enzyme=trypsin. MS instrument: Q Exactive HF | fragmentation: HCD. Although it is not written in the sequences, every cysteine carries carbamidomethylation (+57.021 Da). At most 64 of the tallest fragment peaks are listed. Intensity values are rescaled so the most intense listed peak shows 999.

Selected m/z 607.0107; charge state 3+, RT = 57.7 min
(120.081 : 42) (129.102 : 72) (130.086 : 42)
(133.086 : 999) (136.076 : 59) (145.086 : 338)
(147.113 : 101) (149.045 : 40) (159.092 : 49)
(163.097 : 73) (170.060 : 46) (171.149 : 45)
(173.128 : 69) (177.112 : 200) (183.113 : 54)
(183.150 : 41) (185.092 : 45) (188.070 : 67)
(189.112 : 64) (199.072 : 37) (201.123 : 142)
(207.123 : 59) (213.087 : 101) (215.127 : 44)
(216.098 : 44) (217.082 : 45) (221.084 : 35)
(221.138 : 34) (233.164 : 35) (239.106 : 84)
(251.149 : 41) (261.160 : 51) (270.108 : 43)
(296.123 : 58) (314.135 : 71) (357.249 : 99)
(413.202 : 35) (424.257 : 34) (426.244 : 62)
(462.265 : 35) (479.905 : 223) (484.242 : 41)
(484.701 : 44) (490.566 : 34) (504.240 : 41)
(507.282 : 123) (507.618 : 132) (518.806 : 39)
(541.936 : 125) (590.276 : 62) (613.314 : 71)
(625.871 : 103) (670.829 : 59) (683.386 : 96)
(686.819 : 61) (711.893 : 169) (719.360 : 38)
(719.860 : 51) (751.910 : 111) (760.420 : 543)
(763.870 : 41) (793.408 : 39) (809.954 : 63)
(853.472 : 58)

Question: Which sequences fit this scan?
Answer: {"LSVPGDTILINNRPGPR": "99%"}

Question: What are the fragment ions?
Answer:
- a2, 173.128
- b2-H2O, 183.113
- b2, 201.123
- internal PGD, 270.108
- y4, 426.244
- y8++, 462.265
- internal PGDTI, 484.242
- y14+++, 507.282
- y14+++ isotope, 507.618
- y9++, 518.806
- y11++, 625.871
- y12++, 683.386
- y13++, 711.893
- y14-NH3++, 751.910
- y14++, 760.420
- y7-NH3, 793.408
- y15++, 809.954
- y16++, 853.472